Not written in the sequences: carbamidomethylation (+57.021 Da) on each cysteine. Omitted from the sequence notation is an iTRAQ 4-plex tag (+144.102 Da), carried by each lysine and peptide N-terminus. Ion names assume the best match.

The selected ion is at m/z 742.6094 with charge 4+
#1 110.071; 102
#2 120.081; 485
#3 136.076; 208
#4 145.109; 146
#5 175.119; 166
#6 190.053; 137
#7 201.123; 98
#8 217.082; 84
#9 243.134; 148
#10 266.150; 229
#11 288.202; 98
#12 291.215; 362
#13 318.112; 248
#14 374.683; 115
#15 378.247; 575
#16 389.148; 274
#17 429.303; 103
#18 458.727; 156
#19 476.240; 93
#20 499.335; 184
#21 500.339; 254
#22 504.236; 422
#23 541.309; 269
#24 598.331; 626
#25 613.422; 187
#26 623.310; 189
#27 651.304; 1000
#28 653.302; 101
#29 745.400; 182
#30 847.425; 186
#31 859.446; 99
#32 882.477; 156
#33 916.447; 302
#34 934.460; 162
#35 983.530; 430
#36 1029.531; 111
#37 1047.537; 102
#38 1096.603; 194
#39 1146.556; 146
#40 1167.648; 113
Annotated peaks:
120.081,immonium F
136.076,immonium Y
145.109,tag ion
201.123,int SL
217.082,int TD
243.134,int LE
291.215,y1
378.247,y2
476.240,a3
504.236,b3
541.309,y3
598.331,y4
623.310,y10²⁺
651.304,b4
745.400,y5
847.425,b6
859.446,y6
916.447,b7-H2O
934.460,b7
1029.531,b8-H2O
1047.537,b8
1146.556,y9
Possible sequences:
1. ACQFPVSLLEECSGVTDANFGYSK: 99%
Mods: only the fixed ones
Chemical formula: C124[13C]6H199N31[15N]2O42S2
Explained intensity: 65%
Backbone bonds with an ion: 13 of 23
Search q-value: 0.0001
Protein match: Sodium/potassium-transporting ATPase subunit beta-3 (Atp1b3, P97370)
Residues: 143-166
Protein's organism: Mus musculus
Order taken from the database: A1-Q3, P5-V6, L9-G14, T16-A18

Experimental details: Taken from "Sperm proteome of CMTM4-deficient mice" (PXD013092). The origin of the sample is Mus musculus. Experimental condition: material: sperm; itraq mix: Cmtm4 knockout and wild type. For digestion, trypsin was used. MS used: Q Exactive.